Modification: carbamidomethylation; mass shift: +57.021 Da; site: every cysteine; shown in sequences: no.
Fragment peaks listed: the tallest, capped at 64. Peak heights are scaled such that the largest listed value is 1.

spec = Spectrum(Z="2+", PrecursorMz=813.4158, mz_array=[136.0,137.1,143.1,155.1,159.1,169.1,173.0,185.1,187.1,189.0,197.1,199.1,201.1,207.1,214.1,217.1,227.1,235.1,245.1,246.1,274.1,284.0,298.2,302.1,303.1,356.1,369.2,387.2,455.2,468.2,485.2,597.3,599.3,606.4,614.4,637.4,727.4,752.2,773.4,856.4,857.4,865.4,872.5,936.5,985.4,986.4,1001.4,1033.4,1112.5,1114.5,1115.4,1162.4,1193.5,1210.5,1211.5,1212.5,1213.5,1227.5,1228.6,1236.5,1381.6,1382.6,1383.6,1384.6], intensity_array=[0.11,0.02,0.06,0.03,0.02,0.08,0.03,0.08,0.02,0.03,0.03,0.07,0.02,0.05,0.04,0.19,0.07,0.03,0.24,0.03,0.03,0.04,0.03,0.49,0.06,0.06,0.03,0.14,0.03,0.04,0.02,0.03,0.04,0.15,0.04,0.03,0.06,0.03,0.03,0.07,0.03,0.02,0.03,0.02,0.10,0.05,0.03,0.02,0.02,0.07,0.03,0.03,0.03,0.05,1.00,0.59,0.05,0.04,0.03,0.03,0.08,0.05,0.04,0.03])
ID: IMGIPEEEQMGLLR(+10.01)
Reliability: very high
PTMs: a heavy SILAC label on R14
Share of listed intensity explained: 72%
Protein's organism: Homo sapiens
Order not fixed by the main ion series: I1-M2, G11-L12
Peaks accounted for: 185.1: y(1), 217.1: a(2), 227.1: b(2)-18, 245.1: b(2), 274.1: a(3), 284.0: b(3)-18, 298.2: y(2), 302.1: b(3), 387.2: a(4), 468.2: y(4), 599.3: y(5), 606.4: y(10)^2, 727.4: y(6), 752.2: b(7)-18, 856.4: y(7), 857.4: y(7) iso1, 985.4: y(8), 986.4: y(8) iso1, 1114.5: y(9), 1115.4: y(9) iso1, 1193.5: y(10)-18, 1211.5: y(10), 1212.5: y(10) iso1, 1381.6: y(12), 1382.6: y(12) iso1

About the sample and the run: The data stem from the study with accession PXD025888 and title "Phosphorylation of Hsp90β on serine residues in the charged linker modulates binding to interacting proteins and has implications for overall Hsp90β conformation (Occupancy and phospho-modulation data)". Material from Homo sapiens was analysed. Instrument = Orbitrap Fusion. Low-resolution MS/MS; allow 0.5 m/z on fragment masses.